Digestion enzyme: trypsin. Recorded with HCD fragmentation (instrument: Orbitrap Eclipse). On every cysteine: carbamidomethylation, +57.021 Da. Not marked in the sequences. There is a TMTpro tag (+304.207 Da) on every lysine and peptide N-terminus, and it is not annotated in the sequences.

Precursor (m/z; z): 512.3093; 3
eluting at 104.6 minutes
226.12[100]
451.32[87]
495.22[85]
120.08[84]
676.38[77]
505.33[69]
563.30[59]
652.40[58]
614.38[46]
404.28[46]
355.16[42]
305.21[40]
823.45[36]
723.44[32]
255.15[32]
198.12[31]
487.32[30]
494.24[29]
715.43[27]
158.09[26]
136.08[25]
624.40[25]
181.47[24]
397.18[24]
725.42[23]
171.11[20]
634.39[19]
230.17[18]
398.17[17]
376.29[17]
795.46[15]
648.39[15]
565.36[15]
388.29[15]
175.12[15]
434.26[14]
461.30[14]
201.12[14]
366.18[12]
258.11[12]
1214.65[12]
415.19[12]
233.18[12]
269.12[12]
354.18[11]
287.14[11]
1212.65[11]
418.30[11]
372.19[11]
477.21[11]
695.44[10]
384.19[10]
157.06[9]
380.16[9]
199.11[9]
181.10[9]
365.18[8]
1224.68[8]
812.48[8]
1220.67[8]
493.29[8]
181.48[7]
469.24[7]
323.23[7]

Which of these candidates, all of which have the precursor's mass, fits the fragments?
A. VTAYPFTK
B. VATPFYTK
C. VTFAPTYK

The answer is C.

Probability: 99%
Fragment ions: [(451.32, "y1"), (614.38, "y2"), (715.43, "y3"), (812.48, "y4"), (404.28, "b1"), (505.33, "b2"), (652.40, "b3"), (723.44, "b4"), (795.46, "y4-NH3"), (487.32, "b2-H2O"), (634.39, "b3-H2O"), (376.29, "a1"), (624.40, "a3"), (695.44, "a4"), (120.08, "immonium F"), (136.08, "immonium Y"), (305.21, "whole tag")]